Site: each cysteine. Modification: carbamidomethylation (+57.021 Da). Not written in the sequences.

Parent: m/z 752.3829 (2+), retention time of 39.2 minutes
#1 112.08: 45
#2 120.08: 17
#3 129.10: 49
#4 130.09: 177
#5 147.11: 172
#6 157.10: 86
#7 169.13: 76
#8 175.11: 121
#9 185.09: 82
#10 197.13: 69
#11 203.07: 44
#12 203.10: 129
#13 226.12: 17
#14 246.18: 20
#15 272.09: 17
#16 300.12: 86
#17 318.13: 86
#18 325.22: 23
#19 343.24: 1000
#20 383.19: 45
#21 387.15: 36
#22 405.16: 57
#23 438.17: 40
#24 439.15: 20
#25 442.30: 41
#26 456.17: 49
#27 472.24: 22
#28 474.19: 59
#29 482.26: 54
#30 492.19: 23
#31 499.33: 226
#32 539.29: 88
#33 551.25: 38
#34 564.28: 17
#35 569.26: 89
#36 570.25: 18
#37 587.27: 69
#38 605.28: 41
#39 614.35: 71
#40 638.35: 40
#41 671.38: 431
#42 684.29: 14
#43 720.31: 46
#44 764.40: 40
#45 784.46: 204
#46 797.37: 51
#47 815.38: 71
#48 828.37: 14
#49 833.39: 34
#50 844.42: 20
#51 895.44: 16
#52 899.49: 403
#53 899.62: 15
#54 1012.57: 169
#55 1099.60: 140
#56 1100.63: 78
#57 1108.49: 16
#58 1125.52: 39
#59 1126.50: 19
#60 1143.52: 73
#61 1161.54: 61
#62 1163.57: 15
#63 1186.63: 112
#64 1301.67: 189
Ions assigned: y3 343.24, y7 671.38, y9 899.49, y5 499.33, y8 784.46, y13 1301.67, y1-NH3 130.09, y1 147.11, y10 1012.57, y11 1099.60, b2 203.10, a2 175.11, y12 1186.63, b3 318.13, b3-H2O 300.12, int(GV) 157.10, b2-H2O 185.09, int(VP-CO) 169.13, b12-H2O 1143.52, b8-H2O 815.38, y6 614.35, int(VP) 197.13, b6-H2O 587.27, b12 1161.54, b5-H2O 474.19, b4 405.16, y1-H2O 129.10, b7 720.31, int(DS) 203.07, b6 605.28, y4 442.30, b4-H2O 387.15, b8 833.39, b5 492.19, y3-H2O 325.22, y2 246.18
Top candidate: TTDSSLDLGDGVPVK
Match probability: 99%
Formula: C63H106N16O26 | Calculated monoisotopic mass: 1502.7464 Da | Share of listed intensity explained: 83% | Taxon: Homo sapiens

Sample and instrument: Species sampled: Homo sapiens. Precursor fragmentation: HCD.